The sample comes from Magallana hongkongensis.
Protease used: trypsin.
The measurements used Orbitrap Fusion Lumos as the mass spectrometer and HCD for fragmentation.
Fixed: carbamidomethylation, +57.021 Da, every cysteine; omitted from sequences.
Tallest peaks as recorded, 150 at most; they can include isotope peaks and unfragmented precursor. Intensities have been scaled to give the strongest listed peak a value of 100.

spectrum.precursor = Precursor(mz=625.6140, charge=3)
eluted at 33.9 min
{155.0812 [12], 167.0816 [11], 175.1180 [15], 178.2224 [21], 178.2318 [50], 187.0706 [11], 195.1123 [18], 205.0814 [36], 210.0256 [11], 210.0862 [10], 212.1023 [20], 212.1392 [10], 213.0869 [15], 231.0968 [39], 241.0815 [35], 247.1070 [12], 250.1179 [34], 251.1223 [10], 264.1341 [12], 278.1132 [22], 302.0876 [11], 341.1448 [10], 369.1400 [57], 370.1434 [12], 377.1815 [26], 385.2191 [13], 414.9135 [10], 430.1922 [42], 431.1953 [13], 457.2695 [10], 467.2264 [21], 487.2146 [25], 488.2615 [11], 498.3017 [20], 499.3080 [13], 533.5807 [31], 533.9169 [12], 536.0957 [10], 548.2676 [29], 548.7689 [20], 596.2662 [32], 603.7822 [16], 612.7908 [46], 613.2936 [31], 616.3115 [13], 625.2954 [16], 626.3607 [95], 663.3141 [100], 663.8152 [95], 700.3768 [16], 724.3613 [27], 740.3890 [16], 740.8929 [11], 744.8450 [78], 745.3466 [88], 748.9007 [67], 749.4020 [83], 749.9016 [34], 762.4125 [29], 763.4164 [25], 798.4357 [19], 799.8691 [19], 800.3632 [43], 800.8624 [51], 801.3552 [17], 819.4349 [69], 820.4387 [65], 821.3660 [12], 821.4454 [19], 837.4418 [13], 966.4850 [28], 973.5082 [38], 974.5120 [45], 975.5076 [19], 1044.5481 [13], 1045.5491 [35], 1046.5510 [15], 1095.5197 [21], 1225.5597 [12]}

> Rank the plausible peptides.
EEQYTEEELKEYER - 99%

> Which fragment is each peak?
y10^2 (663.3141), y10^2 isotope (663.8152), y11^2 isotope (745.3466), y11^2 (744.8450), y6-18 (819.4349), y6-18 isotope (820.4387), b3-18 (369.1400), y12-17^2 isotope (800.8624), y9^2 (612.7908), y12-17^2 (800.3632), a2 (231.0968), b2-18 (241.0815), y4 (596.2662), y9^2 isotope (613.2936), y8^2 (548.2676), y7 (966.4850), y5 (724.3613), y3 (467.2264), y8 (1095.5197), y8^2 isotope (548.7689), y6-18 2nd isotope (821.4454), y12-18^2 (799.8691), y9-18^2 (603.7822), y1 (175.1180), y6 (837.4418), b3-18 isotope (370.1434)

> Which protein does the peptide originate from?
EF-hand domain-containing protein (A0A8W8N8A7, Magallana gigas), residues 325 to 338 (shared; other genes: 2).